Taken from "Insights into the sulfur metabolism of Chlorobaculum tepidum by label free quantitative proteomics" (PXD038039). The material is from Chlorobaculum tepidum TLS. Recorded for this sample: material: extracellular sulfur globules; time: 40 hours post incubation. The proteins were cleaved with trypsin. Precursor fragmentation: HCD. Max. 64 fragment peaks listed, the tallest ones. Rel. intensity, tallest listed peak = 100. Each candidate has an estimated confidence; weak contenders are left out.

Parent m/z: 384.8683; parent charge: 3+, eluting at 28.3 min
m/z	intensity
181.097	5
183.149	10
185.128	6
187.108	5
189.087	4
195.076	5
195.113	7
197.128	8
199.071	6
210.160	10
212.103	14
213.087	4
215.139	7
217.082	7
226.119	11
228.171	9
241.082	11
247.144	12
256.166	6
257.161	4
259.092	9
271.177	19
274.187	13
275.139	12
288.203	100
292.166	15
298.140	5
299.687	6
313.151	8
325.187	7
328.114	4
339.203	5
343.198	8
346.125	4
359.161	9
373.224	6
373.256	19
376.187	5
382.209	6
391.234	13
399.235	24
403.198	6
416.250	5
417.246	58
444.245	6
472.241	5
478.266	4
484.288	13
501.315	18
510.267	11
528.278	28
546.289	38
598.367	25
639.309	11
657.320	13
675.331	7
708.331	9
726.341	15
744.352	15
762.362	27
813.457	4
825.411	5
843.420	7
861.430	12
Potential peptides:
* YKVSEEELR (99%)
Calculated monoisotopic mass: 1151.5823 Da | Precursor error: +0.7 ppm | Backbone bonds with an ion: 6 of 8 | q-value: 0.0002 | From protein: Glutamyl-tRNA reductase (hemA, Q93ST4) | Taxon: Chlorobaculum tepidum | Neutral mass: 1151.583 Da
Fragment annotation:
187.108 int. VS
189.087 int. SE-CO
199.071 int. SE-H2O
217.082 int. SE
228.171 int. KV
241.082 int. EE-H2O
259.092 int. EE
271.177 y2-NH3
275.139 b2-NH3
288.203 y2
292.166 b2
328.114 int. SEE-H2O
346.125 int. SEE
373.224 b3-H2O
391.234 b3
399.235 y3-H2O
417.246 y3
444.245 int. KVSE
478.266 b4
528.278 y4-H2O
546.289 y4
657.320 y5-H2O
675.331 y5
744.352 y6-H2O
762.362 y6
843.420 y7-H2O
861.430 y7
Probably mixed in: LKPNTPQVVR (3+), giving y2 274.187, y3 373.256, y4 501.315, y5 598.367, y7 813.457